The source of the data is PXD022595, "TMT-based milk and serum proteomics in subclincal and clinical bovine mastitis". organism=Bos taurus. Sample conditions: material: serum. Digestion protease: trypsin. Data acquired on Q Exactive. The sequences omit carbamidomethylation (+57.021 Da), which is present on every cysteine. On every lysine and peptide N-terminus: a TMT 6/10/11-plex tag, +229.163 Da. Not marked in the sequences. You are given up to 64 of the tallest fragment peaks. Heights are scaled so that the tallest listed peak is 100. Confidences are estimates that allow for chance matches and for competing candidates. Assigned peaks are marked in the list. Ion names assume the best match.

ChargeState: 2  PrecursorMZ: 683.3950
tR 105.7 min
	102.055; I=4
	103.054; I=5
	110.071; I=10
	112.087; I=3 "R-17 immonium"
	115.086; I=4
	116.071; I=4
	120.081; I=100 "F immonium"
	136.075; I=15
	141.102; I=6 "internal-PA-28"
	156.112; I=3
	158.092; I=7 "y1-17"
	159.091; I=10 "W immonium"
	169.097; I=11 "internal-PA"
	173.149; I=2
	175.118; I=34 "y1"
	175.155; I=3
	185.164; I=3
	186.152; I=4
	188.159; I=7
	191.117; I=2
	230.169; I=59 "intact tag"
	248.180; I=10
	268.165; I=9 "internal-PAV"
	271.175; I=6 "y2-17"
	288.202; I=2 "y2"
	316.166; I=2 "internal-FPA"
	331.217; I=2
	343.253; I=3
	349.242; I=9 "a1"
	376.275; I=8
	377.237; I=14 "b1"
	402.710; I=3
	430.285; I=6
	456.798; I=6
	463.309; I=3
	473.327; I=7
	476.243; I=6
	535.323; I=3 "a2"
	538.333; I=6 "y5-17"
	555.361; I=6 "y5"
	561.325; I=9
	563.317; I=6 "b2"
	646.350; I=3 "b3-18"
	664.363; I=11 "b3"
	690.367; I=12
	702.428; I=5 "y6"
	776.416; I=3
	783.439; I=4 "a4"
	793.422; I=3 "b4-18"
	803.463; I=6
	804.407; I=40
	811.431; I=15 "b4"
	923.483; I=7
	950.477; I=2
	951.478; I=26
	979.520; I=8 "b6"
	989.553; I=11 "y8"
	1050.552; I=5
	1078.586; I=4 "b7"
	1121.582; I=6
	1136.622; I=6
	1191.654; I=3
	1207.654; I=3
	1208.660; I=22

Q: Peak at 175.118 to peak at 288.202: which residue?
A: Subtraction gives 113.084, which matches the residue mass of leucine or isoleucine (L/I) (113.084).

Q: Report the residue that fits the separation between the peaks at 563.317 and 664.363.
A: Between the peaks lies a gap of 101.046, matching threonine (T), for which the residue mass is 101.048.

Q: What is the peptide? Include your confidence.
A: FWTFPAVLR
Confidence: high
Close rivals: none in contention